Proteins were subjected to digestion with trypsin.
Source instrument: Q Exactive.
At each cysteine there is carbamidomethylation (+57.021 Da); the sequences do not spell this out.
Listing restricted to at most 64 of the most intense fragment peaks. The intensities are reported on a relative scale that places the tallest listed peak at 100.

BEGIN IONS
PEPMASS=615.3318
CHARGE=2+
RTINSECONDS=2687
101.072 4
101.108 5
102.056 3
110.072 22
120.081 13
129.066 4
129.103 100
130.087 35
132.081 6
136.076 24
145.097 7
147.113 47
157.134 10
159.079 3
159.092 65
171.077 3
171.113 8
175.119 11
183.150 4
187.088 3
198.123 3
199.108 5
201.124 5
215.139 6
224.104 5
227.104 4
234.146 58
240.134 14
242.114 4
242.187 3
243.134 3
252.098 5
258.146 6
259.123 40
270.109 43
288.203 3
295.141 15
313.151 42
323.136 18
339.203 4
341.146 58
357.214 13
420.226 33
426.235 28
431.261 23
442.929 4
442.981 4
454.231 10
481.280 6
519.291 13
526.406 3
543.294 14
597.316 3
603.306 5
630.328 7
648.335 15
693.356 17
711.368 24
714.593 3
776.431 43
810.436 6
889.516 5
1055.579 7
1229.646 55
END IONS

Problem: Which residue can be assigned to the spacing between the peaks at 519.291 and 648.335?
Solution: The residue mass of glutamate (E) is 129.043, which matches the gap of 129.044.

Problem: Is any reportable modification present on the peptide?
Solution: Yes, it carries cyclisation to pyroglutamate on the N-terminus.

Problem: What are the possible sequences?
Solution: (-17.03)-QGTAIKEVWSK (0.99)

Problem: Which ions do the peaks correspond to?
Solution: 147.113 -> y1 +K; 234.146 -> y2 +S; 420.226 -> y3 +W; 519.291 -> y4 +V; 648.335 -> y5 +E; 776.431 -> y6 +K; 889.516 -> y7 +I; 270.109 -> b3 +(-17.03)-QGT; 341.146 -> b4 +A; 454.231 -> b5 +I; 711.368 -> b7 +KE; 810.436 -> b8 +V; 129.103 -> y1-H2O; 130.087 -> y1-NH3; 630.328 -> y5-H2O; 252.098 -> b3-H2O; 323.136 -> b4-H2O; 693.356 -> b7-H2O; 242.114 -> a3; 313.151 -> a4; 426.235 -> a5; 159.079 -> int GT; 240.134 -> int KE-H2O; 242.187 -> int IK; 258.146 -> int KE; 339.203 -> int KEV-H2O; 357.214 -> int KEV; 543.294 -> int KEVW; 101.072 -> immonium Q; 101.108 -> immonium K; 102.056 -> immonium E; 159.092 -> immonium W

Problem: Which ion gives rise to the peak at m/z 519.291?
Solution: The ion y4 accounts for m/z 519.291: the last 4 residues (VWSK), charge 1+.

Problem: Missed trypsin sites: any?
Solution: The missed-cleavage count is 1, with no cut after K6.

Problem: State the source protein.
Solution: Transcription elongation factor GreA (greA, A0A0B7GV08, Treponema phagedenis), residues 184 to 194.